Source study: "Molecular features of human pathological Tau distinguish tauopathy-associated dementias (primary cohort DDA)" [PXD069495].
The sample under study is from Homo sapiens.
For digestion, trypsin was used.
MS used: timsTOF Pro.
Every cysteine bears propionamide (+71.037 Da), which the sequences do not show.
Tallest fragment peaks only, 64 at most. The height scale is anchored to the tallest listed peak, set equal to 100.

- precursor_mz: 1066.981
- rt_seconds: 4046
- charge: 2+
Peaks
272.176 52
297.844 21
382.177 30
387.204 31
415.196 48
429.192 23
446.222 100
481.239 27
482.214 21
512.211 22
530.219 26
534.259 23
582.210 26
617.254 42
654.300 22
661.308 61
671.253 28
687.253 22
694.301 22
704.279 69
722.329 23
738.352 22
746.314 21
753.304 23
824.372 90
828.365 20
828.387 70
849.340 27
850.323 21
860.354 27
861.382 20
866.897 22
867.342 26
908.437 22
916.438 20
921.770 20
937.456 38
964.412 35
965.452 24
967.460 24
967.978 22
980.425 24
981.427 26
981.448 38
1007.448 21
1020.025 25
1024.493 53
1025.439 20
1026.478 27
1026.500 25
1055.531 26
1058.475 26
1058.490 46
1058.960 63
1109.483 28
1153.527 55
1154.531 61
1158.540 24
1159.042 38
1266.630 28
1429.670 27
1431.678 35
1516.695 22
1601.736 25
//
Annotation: 272.176 -> y2, 415.196 -> b4, 429.192 -> y3-NH3, 446.222 -> y3, 512.211 -> b5-H2O, 530.219 -> b5, 617.254 -> b6, 661.308 -> y5, 687.253 -> b7-NH3, 704.279 -> b7, 824.372 -> y6, 849.340 -> b8-H2O, 850.323 -> b8-NH3, 867.342 -> b8, 937.456 -> y7, 980.425 -> b9, 981.427 -> b9 M+1, 1007.448 -> y8-NH3, 1024.493 -> y8, 1058.475 -> precursor-NH3^2, 1109.483 -> b10, 1153.527 -> y9, 1154.531 -> y9 M+1, 1266.630 -> y10, 1429.670 -> y11, 1516.695 -> y12
Candidates, best first:
1. NSNVDSSYLESLYQSCPR	0.99
Mods: only the fixed ones
Molecular formula: C89H137N25O34S
Monoisotopic mass: 2131.9480 Da
Matched intensity: 50%
Source protein: Zinc finger CCCH-type antiviral protein 1 (ZC3HAV1, Q7Z2W4)
Protein positions: 630-647
Neutral mass: 2131.947 Da